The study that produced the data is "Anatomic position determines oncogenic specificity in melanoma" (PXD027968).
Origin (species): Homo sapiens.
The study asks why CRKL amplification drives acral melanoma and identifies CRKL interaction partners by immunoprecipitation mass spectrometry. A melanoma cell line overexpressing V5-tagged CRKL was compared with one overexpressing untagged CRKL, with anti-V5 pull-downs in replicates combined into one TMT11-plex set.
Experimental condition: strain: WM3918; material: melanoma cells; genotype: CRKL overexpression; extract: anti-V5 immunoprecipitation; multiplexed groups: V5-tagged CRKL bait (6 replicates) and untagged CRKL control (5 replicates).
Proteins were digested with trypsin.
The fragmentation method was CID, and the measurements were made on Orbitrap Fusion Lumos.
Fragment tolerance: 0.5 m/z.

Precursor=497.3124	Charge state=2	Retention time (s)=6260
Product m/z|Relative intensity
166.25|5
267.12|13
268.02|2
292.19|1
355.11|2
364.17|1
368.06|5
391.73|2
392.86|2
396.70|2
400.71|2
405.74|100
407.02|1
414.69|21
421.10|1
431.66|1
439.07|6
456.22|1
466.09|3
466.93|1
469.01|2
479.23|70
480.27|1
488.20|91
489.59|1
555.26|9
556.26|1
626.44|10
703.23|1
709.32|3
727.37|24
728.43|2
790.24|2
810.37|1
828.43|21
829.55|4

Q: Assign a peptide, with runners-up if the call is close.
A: (+229.16)-LLVATTF 0.99

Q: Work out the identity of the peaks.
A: 267.12 = y2; 368.06 = y3; 439.07 = y4; 488.20 = parent-H2O^2; 555.26 = b3; 556.26 = b3 isotope; 626.44 = b4; 709.32 = b5-H2O; 727.37 = b5; 728.43 = b5 isotope; 828.43 = b6; 829.55 = b6 isotope

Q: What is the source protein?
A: Isoleucine--tRNA ligase, cytoplasmic (IARS1, P41252), residues 387 to 393.

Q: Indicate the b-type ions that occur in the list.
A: b3, b4, b5 and b6.

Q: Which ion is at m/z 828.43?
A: At m/z 828.43 the ion is b6, which denotes the first 6 residues (LLVATT), charge 1+.

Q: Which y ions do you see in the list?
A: y2, y3 and y4.